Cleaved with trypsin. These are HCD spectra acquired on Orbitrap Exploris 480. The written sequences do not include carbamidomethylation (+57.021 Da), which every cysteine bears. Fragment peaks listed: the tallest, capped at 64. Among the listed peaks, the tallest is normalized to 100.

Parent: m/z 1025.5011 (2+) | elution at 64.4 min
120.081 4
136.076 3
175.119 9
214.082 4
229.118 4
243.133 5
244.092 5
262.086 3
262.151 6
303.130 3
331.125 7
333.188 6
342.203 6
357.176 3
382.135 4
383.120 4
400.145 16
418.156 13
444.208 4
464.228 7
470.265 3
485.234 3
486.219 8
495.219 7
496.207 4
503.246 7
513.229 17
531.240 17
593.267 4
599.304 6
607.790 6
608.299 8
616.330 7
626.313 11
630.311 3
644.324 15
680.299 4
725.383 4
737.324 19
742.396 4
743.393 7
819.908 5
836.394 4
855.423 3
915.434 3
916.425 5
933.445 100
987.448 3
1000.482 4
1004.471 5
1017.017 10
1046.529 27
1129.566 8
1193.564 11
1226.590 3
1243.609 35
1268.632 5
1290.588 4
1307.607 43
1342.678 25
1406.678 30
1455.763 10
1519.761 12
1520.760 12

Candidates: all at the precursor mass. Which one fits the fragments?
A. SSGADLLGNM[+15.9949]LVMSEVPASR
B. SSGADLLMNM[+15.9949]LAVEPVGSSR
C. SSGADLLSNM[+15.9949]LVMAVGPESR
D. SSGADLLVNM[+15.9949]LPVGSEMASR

Select D (SSGADLLVNM[+15.9949]LPVGSEMASR). Matched b and y ions by option: 9 for A, 8 for B, 8 for C and 20 for D.

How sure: 0.99
Assigned peaks: 175.119 is y(1), 262.151 is y(2), 333.188 is y(3), 464.228 is y(4), 593.267 is y(5), 680.299 is y(6), 737.324 is y(7), 836.394 is y(8), 933.445 is y(9), 1046.529 is y(10), 1193.564 is y(11), 1307.607 is y(12), 1406.678 is y(13), 1519.761 is y(14), 303.130 is b(4), 418.156 is b(5), 531.240 is b(6), 644.324 is b(7), 743.393 is b(8), 1004.471 is b(10), 915.434 is y(9)-H2O, 916.425 is y(9)-NH3, 1129.566 is y(11)-CH4SO, 1243.609 is y(12)-CH4SO, 1290.588 is y(12)-NH3, 1342.678 is y(13)-CH4SO, 1455.763 is y(14)-CH4SO, 214.082 is b(3)-H2O, 400.145 is b(5)-H2O, 513.229 is b(6)-H2O, 626.313 is b(7)-H2O, 725.383 is b(8)-H2O, 987.448 is b(10)-NH3, 503.246 is a(6), 616.330 is a(7), 229.118 is DL internal, 244.092 is GAD internal, 262.086 is NM[+15.9949] internal, 331.125 is SGAD internal, 342.203 is DLL internal, 357.176 is GADL internal, 1520.760 is y(14) isotope